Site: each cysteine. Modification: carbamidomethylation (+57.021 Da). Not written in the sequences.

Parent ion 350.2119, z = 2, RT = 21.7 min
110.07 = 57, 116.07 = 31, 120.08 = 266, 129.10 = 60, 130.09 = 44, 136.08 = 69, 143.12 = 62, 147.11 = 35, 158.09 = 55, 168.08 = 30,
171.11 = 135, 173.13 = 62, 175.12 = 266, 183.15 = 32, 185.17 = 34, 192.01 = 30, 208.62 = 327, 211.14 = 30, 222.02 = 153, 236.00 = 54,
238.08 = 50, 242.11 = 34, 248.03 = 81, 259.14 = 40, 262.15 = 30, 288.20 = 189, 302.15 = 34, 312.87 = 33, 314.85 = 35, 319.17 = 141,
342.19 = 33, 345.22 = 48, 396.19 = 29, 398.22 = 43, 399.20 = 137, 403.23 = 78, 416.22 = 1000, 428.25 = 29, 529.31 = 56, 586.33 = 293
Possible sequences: {"LGLPGSR": "confident"}
Modifications: none
Precursor mass error: +2.5 ppm
Share of listed intensity explained: 63%
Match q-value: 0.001
Observed mass: 698.409 Da
Order not fixed by the main ion series: none
Labelled peaks: 143.12 (a2), 158.09 (y1-NH3), 171.11 (b2), 175.12 (y1), 183.15 (int LP-CO), 208.62 (y4²⁺), 211.14 (int LP), 242.11 (int PGS), 262.15 (y2), 302.15 (y3-NH3), 319.17 (y3), 398.22 (y4-H2O), 399.20 (y4-NH3), 416.22 (y4), 529.31 (y5), 586.33 (y6)

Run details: The digesting enzyme was trypsin. Instrument: Q Exactive (fragmentation by HCD).